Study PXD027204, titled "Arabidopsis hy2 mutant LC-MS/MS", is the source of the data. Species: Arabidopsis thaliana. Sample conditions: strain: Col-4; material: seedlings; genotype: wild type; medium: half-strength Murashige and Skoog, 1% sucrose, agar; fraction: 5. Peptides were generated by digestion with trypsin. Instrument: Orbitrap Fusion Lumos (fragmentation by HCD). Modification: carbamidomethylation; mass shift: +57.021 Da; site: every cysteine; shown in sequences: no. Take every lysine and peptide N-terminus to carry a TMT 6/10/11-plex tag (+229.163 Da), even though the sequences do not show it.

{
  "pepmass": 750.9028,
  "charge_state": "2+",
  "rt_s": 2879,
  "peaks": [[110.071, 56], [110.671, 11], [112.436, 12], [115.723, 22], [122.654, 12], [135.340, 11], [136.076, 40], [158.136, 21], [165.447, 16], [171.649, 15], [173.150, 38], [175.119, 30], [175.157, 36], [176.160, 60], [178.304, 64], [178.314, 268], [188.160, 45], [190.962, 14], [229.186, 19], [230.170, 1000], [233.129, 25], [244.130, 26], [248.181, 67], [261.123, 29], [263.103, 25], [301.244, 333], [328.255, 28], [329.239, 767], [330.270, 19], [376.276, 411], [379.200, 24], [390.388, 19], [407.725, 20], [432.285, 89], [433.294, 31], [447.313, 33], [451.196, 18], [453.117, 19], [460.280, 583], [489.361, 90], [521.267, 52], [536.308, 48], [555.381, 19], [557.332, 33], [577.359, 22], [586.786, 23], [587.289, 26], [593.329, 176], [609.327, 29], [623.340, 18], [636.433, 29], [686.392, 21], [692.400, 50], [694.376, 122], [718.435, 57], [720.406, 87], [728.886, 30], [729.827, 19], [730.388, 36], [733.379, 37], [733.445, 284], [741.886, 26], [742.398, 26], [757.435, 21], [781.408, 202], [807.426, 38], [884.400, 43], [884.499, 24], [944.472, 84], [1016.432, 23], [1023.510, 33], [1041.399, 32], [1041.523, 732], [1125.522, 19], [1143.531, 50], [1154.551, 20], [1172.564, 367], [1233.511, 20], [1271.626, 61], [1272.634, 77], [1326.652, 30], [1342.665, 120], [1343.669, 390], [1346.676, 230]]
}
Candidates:
  VMPYSTGCK	almost certain
Modifications: only the fixed ones; Precursor error: +1.9 ppm; Matched intensity: 63%; Cleavages seen: 8 of 8; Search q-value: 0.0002; Observed mass: 1499.791 Da
Matched peaks: Imm-Y 136.076, tag ion 230.170, int PY-28 233.129, int PY 261.123, a1 301.244, b1 329.239, y1 376.276, a2 432.285, b2 460.280, y7(2+) 521.267, y2 536.308, b3 557.332, y8(2+) 586.786, y8(2+) M+1 587.289, y3 593.329, y4 694.376, y5 781.408, b5 807.426, y6 944.472, y7-18 1023.510, y7 1041.523, b8 1125.522, y8-18 1154.551, y8 1172.564